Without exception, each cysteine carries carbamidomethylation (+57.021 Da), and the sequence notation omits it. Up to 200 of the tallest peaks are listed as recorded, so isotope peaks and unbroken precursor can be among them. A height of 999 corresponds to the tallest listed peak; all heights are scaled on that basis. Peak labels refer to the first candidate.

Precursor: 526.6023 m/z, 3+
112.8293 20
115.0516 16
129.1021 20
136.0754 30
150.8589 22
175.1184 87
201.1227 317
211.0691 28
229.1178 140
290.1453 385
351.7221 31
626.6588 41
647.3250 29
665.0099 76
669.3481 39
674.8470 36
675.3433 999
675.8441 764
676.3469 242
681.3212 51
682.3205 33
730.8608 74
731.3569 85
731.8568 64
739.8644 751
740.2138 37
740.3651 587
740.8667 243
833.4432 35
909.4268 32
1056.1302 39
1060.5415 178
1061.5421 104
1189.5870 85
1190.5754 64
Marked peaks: 175.1184 (y1); 290.1453 (y2); 681.3212 (y5); 909.4268 (y7); 675.3433 (y11^2); 739.8644 (y12^2); 229.1178 (b2); 1060.5415 (b9); 730.8608 (y12-H2O^2); 731.3569 (y12-NH3^2); 201.1227 (a2); 136.0754 (imm Y); 675.8441 (y11^2 iso1); 676.3469 (y11^2 iso2); 682.3205 (y5 iso1); 731.8568 (y12-NH3^2 iso1); 740.3651 (y12^2 iso1); 740.8667 (y12^2 iso2); 1061.5421 (b9 iso1)
Call: VEGNLRVEYLDDR (confident)
Modifications: none
Calculated monoisotopic mass: 1576.7845 Da
Error: +0.3 ppm
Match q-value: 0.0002
Precursor neutral mass: 1576.785 Da

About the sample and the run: Material from Homo sapiens was analysed. Conditions of this sample: strain: HAP1; material: cells; genotype: ADO knockout, transfected with JUNB-FLAG plasmid; health: chronic myelogenous leukemia derived cell line; treatment: non-targeting control siRNA; dose: 25 nM siRNA; medium: IMDM; extract: JUNB-FLAG immunoprecipitation (Flag-Trap), Arg-C digest. Data were collected with HCD fragmentation on Orbitrap Eclipse.